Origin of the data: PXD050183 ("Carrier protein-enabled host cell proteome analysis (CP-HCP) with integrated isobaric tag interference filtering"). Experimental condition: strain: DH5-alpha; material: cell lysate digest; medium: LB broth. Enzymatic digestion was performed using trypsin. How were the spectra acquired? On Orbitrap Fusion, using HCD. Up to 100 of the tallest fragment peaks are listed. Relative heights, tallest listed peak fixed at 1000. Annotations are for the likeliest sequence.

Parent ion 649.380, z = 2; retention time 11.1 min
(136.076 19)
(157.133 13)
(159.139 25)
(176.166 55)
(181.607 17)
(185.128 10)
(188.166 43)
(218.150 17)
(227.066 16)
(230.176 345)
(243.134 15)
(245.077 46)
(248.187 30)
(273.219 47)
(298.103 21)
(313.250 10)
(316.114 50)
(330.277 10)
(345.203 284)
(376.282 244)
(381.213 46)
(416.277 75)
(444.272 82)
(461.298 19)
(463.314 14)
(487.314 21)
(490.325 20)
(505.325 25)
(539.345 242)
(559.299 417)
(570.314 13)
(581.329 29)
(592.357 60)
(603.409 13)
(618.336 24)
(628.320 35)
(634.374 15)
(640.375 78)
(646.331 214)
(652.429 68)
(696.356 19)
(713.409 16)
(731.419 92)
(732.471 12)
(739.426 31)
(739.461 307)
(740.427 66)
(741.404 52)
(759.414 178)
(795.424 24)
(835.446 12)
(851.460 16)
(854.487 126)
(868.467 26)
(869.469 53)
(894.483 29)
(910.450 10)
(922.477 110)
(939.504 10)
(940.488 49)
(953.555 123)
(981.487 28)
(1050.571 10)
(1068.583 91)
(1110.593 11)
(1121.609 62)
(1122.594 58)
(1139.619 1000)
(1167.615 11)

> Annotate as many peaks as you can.
376.282 y1+ +K(tmt) | 539.345 y2+ +Y | 652.429 y3+ +I | 739.461 y4+ +S | 854.487 y5+ +D | 953.555 y6+ +V | 345.203 b1+ +(tmt)-D | 444.272 b2+ +V | 559.299 b3+ +D | 646.331 b4+ +S | 759.414 b5+ +I | 922.477 b6+ +Y | 628.320 b4-H2O+ | 741.404 b5-H2O+ | 416.277 a2+ | 618.336 a4+ | 731.419 a5+ | 894.483 a6+ | 640.375 prec-H2O++ | 136.076 imm. Y

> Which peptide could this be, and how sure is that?
(tmt)-DVDSIYK(tmt)
Reliability: almost certain, 99%

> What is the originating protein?
CTP synthase (pyrG, P0A7E7), residues 240 to 246.

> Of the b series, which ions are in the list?
b1, b2, b3, b4, b5 and b6.

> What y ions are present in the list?
y1, y2, y3, y4, y5 and y6.